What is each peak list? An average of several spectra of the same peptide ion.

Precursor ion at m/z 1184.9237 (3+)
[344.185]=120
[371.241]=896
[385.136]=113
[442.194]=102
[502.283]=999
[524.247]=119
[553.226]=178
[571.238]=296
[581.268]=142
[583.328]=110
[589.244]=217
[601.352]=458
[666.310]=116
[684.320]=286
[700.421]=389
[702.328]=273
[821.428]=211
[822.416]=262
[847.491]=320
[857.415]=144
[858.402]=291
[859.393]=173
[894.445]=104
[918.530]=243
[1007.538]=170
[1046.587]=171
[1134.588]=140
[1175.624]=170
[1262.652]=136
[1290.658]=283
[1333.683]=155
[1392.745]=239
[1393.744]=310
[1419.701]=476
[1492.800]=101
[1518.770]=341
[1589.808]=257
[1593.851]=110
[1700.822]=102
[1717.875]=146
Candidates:
#1 EDGTSVIPFFTSLEALQQAVEDEQAFVVMPVR (90%)
Modifications: none | Molecular formula: C159H246N38O52S | Share of listed intensity explained: 64% | From protein: Protein SseB (sseB, P0AFZ1) | Residues: 60-91 | Taxon: Escherichia coli
Explained peaks: 371.241 = y3, 385.136 = b4-H2O, 502.283 = y4, 571.238 = b6-H2O, 589.244 = b6, 601.352 = y5, 684.320 = b7-H2O, 700.421 = y6, 702.328 = b7, 847.491 = y7, 918.530 = y8, 1046.587 = y9, 1175.624 = y10, 1290.658 = y11, 1419.701 = y12, 1518.770 = y13, 1589.808 = y14, 1717.875 = y15

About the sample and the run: organism=Escherichia coli. Note that fragmentation was by HCD.